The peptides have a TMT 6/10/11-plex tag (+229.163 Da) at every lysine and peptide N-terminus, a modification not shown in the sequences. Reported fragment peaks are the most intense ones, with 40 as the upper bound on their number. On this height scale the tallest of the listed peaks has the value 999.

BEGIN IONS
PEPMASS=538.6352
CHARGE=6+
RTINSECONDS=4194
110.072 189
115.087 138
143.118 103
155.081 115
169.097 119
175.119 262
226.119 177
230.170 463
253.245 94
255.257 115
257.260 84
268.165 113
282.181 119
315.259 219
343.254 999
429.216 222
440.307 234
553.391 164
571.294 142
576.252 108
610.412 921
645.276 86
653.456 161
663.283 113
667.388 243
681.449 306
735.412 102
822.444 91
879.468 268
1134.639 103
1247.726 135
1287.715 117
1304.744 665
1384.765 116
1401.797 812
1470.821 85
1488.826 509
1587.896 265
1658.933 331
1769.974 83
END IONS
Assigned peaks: 175.119 -> y1; 667.388 -> y5; 879.468 -> y7; 1134.639 -> y9; 1247.726 -> y10; 1304.744 -> y11; 1401.797 -> y12; 1488.826 -> y13; 1587.896 -> y14; 1658.933 -> y15; 343.254 -> b1; 440.307 -> b2; 553.391 -> b3; 610.412 -> b4; 681.449 -> b5; 1287.715 -> y11-NH3; 1384.765 -> y12-NH3; 1470.821 -> y13-H2O; 1769.974 -> y16-NH3; 315.259 -> a1; 653.456 -> a5; 155.081 -> int(PG); 169.097 -> int(AP); 226.119 -> int(PQ); 268.165 -> int(PLG); 282.181 -> int(PAL); 429.216 -> int(PALM[+15.9949]); 576.252 -> int(PALM[+15.9949]M[+15.9949]); 663.283 -> int(PALM[+15.9949]M[+15.9949]S); 110.072 -> imm. H; 230.170 -> tag ion
Best hit: LPLGAPALM[+15.9949]M[+15.9949]SPQAVSPGLVRPDLLHER
Assignment confidence: 0.99
Molecular formula: C140[13C]4H241N38[15N]O40S2
Calculated monoisotopic mass: 3225.7569 Da
Precursor mass error: +3.3 ppm
Explained intensity: 90%
Cleavages seen: 15 of 27
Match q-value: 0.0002
Observed mass: 3225.768 Da

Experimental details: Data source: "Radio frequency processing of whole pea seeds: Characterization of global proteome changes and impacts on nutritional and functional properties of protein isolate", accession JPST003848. Species: Lathyrus oleraceus subsp. oleraceus. Conditions of this sample: material: seed protein isolate. The peptides come from proteins digested with trypsin. Mass spectrometer: Q Exactive.